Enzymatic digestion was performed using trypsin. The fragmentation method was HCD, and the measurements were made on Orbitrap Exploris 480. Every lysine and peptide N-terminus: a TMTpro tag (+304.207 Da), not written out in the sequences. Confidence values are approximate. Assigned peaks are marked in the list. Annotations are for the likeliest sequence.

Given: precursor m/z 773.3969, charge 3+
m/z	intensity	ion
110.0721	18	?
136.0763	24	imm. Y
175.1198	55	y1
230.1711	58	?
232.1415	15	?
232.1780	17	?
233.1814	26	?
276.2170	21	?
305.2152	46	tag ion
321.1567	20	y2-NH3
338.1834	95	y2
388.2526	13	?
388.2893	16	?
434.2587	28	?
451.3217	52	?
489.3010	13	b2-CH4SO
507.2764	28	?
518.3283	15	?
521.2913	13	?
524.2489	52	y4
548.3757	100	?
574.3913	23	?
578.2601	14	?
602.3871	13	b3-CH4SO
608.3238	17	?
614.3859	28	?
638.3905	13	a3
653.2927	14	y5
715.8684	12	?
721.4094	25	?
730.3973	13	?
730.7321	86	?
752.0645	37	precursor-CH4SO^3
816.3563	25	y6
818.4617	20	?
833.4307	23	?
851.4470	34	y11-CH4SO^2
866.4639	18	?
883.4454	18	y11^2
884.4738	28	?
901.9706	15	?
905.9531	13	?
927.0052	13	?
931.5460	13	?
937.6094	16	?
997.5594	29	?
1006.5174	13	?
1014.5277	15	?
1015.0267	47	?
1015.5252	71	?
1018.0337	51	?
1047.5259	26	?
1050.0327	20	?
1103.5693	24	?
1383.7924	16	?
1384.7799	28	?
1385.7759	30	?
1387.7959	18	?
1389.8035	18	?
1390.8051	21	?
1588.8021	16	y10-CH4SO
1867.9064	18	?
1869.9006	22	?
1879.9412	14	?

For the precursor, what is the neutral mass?
It is 2317.169 Da, since (m/z − 1.00728) × 3 gives that value.

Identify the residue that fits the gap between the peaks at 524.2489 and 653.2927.
Delta = 129.0438; match: glutamate (E) (residue mass 129.0426).

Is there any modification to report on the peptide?
Yes. Modification(s): oxidation on M1 and oxidation on M4.

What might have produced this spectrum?
M(+15.99)TIM(+15.99)EQKYEGEYR, high

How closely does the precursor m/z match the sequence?
By calculation the m/z is 773.3933, which means an error of +4.7 ppm.

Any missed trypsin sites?
1: after K7.